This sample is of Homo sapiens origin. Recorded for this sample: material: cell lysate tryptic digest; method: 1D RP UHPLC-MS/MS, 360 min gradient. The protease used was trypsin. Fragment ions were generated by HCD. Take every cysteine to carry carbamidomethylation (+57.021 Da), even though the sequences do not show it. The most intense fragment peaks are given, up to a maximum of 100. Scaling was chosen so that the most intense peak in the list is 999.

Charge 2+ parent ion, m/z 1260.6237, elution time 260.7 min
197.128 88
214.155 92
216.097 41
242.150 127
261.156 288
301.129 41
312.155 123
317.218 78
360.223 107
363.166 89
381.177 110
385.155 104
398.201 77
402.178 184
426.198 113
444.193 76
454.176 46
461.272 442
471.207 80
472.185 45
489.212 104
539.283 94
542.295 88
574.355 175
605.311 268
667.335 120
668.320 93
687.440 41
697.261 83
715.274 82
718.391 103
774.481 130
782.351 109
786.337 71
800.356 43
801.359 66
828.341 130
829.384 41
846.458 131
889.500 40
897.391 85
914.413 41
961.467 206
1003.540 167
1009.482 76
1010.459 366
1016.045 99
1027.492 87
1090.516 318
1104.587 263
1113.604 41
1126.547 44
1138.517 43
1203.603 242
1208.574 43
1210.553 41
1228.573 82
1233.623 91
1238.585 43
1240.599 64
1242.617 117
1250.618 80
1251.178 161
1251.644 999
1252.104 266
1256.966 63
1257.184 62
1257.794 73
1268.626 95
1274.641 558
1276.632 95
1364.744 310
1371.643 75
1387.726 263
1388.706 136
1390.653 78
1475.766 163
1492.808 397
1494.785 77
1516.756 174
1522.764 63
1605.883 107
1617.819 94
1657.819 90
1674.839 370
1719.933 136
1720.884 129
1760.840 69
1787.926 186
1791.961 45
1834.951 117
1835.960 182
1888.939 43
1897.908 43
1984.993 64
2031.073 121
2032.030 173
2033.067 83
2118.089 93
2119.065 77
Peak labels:
261.156 → y2
360.223 → y3
461.272 → y4
574.355 → y5
687.440 → y6
774.481 → y7
889.500 → y8
1003.540 → y9
1104.587 → y10
1251.644 → y11
1364.744 → y12
1492.808 → y13
1605.883 → y14
1719.933 → y15
1834.951 → y16
2031.073 → y18
1016.045 → y18(2+)
2118.089 → y19
242.150 → b2
402.178 → b3
489.212 → b4
800.356 → b7
914.413 → b8
1027.492 → b9
1268.626 → b11
1516.756 → b13
1475.766 → y13-17
385.155 → b3-17
471.207 → b4-18
472.185 → b4-17
782.351 → b7-18
897.391 → b8-17
1009.482 → b9-18
1010.459 → b9-17
1138.517 → b10-17
1250.618 → b11-18
214.155 → a2
197.128 → internal-PV
216.097 → internal-TN
312.155 → internal-PVD
363.166 → internal-FTN
426.198 → internal-PVDN
444.193 → internal-CSPV
539.283 → internal-PVDNI
801.359 → b7 isotope
1835.960 → y16 isotope
Top hit: QLCSPVDNIQIFTNDSLLTVNK via the M+1 peak
Match probability: 0.90
Mods: only the fixed ones; Calculated mass: 2518.2737 Da; Bonds covered: 18 of 21; Organism: Homo sapiens